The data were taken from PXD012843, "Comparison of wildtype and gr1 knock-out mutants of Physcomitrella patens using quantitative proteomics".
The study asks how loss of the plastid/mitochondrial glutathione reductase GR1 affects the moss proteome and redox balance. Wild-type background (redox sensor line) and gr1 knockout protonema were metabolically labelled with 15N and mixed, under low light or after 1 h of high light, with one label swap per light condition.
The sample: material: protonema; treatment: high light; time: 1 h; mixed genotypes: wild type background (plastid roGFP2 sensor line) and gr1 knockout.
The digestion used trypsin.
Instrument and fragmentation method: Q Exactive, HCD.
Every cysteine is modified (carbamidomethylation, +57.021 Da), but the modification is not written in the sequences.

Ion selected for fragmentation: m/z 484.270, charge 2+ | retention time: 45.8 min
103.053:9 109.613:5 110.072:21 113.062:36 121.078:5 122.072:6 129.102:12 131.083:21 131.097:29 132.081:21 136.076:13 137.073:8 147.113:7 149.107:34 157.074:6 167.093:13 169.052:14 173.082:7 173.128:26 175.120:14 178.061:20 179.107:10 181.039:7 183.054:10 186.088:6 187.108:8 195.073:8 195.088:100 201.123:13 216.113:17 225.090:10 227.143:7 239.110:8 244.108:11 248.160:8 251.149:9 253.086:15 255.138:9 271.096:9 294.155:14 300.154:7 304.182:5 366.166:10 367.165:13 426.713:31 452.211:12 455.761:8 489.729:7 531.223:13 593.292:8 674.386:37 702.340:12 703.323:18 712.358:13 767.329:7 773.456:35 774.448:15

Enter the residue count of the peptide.
Length: 9 residues.

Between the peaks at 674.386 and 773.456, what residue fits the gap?
Gap of 99.070 observed, consistent with residue mass 99.068 for valine (V).

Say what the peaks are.
110.072  immonium H
167.093  a2
175.120  y1
195.088  b2
294.155  b3
300.154  int(GEI)
455.761  y8^2
674.386  y6
773.456  y7

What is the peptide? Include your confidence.
GHVGEIISR
Confidence in the match: 0.99